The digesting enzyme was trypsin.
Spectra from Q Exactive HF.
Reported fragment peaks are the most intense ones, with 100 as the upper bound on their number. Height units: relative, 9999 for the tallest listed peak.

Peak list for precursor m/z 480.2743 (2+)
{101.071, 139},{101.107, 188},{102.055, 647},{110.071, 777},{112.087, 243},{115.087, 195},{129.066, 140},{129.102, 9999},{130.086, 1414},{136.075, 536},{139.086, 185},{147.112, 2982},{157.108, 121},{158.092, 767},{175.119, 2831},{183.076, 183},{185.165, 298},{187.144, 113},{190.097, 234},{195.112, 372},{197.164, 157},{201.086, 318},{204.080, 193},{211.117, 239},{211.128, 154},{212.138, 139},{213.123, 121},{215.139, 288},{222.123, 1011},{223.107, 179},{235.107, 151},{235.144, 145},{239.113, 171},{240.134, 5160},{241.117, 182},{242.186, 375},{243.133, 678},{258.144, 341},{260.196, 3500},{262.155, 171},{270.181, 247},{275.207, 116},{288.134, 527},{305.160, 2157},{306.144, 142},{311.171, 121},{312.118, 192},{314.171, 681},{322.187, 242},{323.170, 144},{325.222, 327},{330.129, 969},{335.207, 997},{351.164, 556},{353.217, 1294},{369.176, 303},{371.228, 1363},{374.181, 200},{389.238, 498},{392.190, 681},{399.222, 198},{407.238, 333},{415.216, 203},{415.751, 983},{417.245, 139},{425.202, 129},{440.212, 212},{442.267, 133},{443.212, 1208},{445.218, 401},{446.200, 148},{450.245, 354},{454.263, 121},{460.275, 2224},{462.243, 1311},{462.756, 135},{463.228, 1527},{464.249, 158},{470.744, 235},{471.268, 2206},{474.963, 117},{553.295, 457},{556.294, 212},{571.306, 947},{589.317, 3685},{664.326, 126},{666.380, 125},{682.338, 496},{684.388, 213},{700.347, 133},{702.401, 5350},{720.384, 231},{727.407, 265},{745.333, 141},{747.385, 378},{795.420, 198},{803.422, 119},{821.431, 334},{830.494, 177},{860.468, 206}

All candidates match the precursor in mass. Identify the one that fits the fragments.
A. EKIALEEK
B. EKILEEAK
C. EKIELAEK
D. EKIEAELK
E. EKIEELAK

D = EKIEAELK.

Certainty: 99%
Explained peaks: 129.10 [y1-18]; 702.40 [y6]; 240.13 [b2-18]; 589.32 [y5]; 260.20 [y2]; 147.11 [y1]; 460.28 [y4]; 471.27 [p-18^2]; 130.09 [y1-17]; 371.23 [b3]; 353.22 [b3-18]; 443.21 [int(IEAE)]; 415.75 [y7^2]; 330.13 [int(EAE)]; 571.31 [b5]; 314.17 [int(IEA)]; 243.13 [int(IE)]; 102.06 [a1]; 389.24 [y3]; 682.34 [b6-18]; 553.30 [b5-18]; 242.19 [y2-18]; 258.14 [b2]; 407.24 [y7-17^2]; 201.09 [int(EA)]; 215.14 [int(IE-28)]; 684.39 [y6-18]; 795.42 [b7-18]; 312.12 [int(EAE-18)]; 101.11 [imm. K]; 183.08 [int(EA-18)]; 241.12 [b2-17]; 830.49 [y7]; 700.35 [b6]; 442.27 [y4-18]